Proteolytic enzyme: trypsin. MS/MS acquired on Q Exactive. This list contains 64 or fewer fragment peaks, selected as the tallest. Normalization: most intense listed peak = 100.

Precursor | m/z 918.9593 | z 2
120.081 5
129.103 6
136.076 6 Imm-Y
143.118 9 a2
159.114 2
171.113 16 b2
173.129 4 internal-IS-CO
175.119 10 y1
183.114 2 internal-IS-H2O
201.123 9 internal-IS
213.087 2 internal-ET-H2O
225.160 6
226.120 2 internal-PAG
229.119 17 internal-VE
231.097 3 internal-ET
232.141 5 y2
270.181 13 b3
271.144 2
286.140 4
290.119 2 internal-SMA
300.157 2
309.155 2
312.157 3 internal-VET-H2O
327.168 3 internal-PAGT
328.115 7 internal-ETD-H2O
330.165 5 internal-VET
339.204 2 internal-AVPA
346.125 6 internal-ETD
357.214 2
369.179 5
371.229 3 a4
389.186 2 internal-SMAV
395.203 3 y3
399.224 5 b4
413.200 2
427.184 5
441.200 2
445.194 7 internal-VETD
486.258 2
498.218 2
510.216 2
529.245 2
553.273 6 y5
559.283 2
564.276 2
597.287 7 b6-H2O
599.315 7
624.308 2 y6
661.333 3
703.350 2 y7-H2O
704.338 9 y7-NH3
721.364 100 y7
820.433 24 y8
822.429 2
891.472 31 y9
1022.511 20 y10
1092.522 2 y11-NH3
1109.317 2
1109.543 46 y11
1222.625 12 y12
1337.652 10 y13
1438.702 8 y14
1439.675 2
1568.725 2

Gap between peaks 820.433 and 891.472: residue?
The residue mass of alanine (A) is 71.037, which matches the gap of 71.039.

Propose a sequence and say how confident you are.
GLVETDISMAVPAGTYGR, 99%

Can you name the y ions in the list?
y1, y2, y3, y5, y6, y7, y8, y9, y10, y11, y12, y13 and y14.